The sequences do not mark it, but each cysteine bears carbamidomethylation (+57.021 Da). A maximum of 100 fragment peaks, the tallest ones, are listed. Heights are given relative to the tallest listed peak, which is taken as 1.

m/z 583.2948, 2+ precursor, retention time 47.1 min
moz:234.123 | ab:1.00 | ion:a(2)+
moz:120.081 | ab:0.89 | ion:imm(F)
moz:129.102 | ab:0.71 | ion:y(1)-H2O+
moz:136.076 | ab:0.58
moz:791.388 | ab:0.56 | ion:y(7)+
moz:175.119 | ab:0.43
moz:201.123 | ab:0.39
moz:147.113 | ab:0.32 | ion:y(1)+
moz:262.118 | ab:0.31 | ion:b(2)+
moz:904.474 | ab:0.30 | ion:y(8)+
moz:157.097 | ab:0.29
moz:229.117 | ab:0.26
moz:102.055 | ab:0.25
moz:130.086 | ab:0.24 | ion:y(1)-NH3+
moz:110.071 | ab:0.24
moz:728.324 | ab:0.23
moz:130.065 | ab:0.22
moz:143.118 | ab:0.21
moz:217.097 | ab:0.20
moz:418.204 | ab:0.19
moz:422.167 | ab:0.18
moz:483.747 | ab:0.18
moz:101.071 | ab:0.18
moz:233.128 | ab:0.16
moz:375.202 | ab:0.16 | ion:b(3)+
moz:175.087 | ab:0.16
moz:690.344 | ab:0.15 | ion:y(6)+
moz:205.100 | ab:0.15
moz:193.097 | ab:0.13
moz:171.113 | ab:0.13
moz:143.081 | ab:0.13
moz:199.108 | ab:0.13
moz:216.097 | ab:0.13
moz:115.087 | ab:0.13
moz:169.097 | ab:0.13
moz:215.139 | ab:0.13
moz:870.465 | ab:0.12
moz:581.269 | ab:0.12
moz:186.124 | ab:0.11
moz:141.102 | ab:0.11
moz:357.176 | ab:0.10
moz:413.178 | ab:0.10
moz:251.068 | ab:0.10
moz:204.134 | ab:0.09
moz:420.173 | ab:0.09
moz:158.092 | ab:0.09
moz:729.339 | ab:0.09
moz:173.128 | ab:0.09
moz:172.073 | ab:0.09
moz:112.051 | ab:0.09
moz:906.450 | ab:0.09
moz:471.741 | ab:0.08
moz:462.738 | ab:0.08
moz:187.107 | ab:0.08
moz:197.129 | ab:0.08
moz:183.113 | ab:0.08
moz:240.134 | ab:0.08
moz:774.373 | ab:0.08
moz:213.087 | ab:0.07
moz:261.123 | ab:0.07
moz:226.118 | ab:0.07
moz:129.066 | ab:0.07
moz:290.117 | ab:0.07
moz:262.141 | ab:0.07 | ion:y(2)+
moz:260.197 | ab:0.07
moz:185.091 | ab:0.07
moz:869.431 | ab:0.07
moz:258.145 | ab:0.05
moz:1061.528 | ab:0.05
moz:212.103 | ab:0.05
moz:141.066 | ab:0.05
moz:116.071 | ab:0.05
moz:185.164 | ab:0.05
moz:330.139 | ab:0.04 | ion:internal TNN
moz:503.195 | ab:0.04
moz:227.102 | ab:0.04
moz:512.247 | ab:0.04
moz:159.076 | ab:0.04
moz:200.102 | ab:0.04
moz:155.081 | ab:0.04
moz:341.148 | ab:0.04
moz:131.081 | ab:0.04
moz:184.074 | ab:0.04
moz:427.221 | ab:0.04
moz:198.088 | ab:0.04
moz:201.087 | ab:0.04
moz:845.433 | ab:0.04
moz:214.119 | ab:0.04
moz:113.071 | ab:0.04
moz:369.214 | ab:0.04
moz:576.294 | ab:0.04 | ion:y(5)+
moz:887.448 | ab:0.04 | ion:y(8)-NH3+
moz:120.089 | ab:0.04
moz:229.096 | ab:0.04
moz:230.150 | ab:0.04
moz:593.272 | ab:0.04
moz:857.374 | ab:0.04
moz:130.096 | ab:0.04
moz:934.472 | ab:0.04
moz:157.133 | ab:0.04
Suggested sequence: NFITNNTVDK - 0.99
Elemental formula: C50H80N14O18; Calculated monoisotopic mass: 1164.5775 Da; Share of listed intensity explained: 34%; Source protein: Elongation factor P (D9Q98_003774, A0A9D4TRX2); Residues: 78-87; Measured neutral mass: 1164.575 Da

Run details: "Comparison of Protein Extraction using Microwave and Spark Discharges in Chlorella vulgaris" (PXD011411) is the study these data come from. The sample under study is from Chlorella vulgaris. Digestion was done with trypsin. Precursors were fragmented using HCD; instrument: Q Exactive.